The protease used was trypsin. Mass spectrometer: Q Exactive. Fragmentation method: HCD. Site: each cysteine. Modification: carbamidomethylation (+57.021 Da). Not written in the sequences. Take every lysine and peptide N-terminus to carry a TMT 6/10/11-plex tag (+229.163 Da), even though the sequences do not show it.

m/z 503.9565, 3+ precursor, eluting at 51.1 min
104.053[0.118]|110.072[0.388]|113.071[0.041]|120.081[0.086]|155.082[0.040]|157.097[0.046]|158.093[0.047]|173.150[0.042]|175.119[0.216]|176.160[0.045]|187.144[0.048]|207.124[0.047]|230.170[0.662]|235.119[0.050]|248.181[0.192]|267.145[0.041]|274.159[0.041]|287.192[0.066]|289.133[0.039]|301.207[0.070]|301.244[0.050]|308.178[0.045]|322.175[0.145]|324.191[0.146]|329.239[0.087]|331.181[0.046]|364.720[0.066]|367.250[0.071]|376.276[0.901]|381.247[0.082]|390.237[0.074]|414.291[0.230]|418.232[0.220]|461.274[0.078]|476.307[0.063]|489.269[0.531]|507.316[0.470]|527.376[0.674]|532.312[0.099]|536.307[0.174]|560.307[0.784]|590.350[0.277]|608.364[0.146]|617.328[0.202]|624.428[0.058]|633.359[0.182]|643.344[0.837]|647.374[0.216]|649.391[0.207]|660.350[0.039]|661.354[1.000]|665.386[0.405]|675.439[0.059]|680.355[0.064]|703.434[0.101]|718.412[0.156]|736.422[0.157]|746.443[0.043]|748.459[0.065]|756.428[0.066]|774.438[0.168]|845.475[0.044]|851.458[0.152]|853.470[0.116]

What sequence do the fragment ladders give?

The neutral mass calculated from the precursor m/z 503.9565 and charge 3+ is 1508.848 Da.

The y ladder begins at 19.018 (water plus a proton) and is read from the C-terminus:
y1 376.276: +357.258 = K(+229.16)
y2 507.316: +131.040 = M
y3 608.364: +101.048 = T
y4 665.386: +57.022 = G
y5 736.422: +71.036 = A
Interval from the last y ion to the full peptide (MH+): 773.43 = an open gap

b ions read from the N-terminal end; the starting point is a proton (1.007):
b1 287.192: +286.185 = G with the terminal +229.16
b2 418.232: +131.040 = M
b3 489.269: +71.037 = A
b4 560.307: +71.038 = A
b5 661.354: +101.047 = T
b6 774.438: +113.084 = L/I
b7 845.475: +71.037 = A

With a calculated mass of 1508.846 Da, GMAATLAGTMK is the matched peptide. Telling L from I takes more than these masses.

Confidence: confident, 99%
Fragment ions: 376.276 = y1, 507.316 = y2, 608.364 = y3, 665.386 = y4, 736.422 = y5, 287.192 = b1, 418.232 = b2, 489.269 = b3, 560.307 = b4, 661.354 = b5, 774.438 = b6, 845.475 = b7, 590.350 = y3-H2O, 647.374 = y4-H2O, 324.191 = y4-H2O++, 718.412 = y5-H2O, 643.344 = b5-H2O, 756.428 = b6-H2O, 390.237 = a2, 461.274 = a3, 532.312 = a4, 633.359 = a5, 746.443 = a6, 104.053 = imm. M, 230.170 = tag ion